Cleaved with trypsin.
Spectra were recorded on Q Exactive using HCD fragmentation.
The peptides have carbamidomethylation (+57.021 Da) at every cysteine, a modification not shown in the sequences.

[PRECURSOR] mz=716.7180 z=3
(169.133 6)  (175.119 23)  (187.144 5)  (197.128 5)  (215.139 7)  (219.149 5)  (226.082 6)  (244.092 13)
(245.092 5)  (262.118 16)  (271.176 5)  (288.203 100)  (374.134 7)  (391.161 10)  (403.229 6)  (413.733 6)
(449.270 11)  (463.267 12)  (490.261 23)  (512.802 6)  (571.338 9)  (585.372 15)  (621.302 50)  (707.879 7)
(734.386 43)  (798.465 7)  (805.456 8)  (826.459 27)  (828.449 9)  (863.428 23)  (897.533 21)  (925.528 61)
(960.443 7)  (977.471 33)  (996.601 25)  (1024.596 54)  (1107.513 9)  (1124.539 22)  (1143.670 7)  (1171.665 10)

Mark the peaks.
175.12 is y1; 226.08 is int. NE-H2O; 244.09 is int. NE; 262.12 is int. FN; 271.18 is y2-NH3; 288.20 is y2; 391.16 is int. FNE; 403.23 is y3; 413.73 is b8^2; 463.27 is b9^2; 490.26 is y4; 512.80 is b10^2; 571.34 is b5; 621.30 is y5; 707.88 is b13^2; 734.39 is y6; 798.47 is a8; 826.46 is b8; 863.43 is y7; 897.53 is a9; 925.53 is b9; 960.44 is y8-NH3; 977.47 is y8; 996.60 is a10; 1024.60 is b10; 1107.51 is y9-NH3; 1124.54 is y9; 1143.67 is a11; 1171.67 is b11

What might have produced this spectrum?
LGMLRPSAVVFNELMSDIR - 0.99